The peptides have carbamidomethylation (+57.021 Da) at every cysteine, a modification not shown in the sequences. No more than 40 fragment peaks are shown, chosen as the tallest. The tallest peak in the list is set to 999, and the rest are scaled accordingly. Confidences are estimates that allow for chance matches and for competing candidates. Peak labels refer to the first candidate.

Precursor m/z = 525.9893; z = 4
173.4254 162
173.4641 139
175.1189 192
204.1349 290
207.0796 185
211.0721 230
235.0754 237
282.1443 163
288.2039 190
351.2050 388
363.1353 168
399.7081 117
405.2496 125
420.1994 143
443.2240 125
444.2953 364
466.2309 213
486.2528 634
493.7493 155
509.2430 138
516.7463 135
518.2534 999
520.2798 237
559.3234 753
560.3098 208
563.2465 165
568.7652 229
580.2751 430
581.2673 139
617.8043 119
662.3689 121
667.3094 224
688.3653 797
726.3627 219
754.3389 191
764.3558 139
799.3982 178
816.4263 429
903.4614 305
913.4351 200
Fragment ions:
| m/z | ion |
|---|---|
| 204.13 | y2 |
| 351.21 | y3 |
| 405.25 | b3 |
| 466.23 | y4 |
| 520.28 | b4 |
| 563.25 | y5-NH3 |
| 568.77 | b9 2+ |
| 580.28 | y5 |
| 667.31 | y6 |
| 754.34 | y7 |
| 764.36 | b6 |
ID: KYLDEDEKDPNSSNDFGK (99%)
Mods: none | Chemical formula: C89H133N23O36 | Precursor mass error: -0.1 ppm | Matched intensity: 25% | Bonds covered: 10 of 17 | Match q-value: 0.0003 | Protein: Glucose-1-phosphate adenylyltransferase (glgC, Q8RF63) | Residues: 207-224 | Protein's organism: Fusobacterium nucleatum | Neutral mass: 2099.928 Da | Residues the ladder does not order: K1-L3, E5-D6, E7-D9, P10-N11, G17-K18

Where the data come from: Material from Fusobacterium nucleatum subsp. nucleatum ATCC 23726 was analysed. Experimental condition: strain: ATCC 23726. Enzyme: trypsin. Mass spectrometer: Orbitrap Fusion. Fragmentation method: HCD.